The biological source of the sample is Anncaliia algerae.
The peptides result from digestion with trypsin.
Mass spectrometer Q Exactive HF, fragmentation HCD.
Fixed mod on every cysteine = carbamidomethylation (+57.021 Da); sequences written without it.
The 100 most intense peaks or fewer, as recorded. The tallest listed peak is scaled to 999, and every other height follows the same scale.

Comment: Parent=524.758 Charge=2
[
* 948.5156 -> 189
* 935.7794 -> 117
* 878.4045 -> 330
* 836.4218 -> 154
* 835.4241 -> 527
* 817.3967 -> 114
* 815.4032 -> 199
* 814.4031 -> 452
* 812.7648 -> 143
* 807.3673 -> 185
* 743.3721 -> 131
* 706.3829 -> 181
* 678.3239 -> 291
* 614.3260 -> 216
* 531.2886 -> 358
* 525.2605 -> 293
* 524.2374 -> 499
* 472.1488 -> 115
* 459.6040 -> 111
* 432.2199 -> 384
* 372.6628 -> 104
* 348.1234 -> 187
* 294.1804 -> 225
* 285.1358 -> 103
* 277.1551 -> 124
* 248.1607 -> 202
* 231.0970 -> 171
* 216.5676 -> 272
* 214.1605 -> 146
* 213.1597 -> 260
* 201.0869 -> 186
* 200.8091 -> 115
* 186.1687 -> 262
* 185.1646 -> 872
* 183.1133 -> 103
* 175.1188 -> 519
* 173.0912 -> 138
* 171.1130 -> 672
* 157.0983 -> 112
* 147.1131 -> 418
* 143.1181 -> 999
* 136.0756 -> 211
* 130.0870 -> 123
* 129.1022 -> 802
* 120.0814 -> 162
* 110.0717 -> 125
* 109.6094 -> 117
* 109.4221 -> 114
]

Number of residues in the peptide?
Its length is 10 residues.

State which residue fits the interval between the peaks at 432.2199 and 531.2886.
The gap equals 99.0687 and corresponds to valine (V), which has a residue mass of 99.0684.

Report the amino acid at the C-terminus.
Arginine, i.e. R.

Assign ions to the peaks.
y1 +R (175.1188), y4 +AAD (432.2199), y5 +V (531.2886), y6 +M(ox) (678.3239), y7 +E (807.3673), y8 +A (878.4045), b2 +AV (171.1130), y6-CH4SO (614.3260), y7-CH4SO (743.3721), y8-CH4SO (814.4031), a2 (143.1181), internal-AEM(ox) (348.1234), y8-CH4SO iso1 (815.4032)

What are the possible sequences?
{"AVAEM(ox)VAADR": "99%"}

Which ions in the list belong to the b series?
b2.

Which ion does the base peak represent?
The peak at m/z 143.1181 is assigned to a2, which represents the first 2 residues (AV), charge 1+, minus CO.

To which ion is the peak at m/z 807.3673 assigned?
What appears at m/z 807.3673 is y7, namely the last 7 residues (EMVAADR), charge 1+.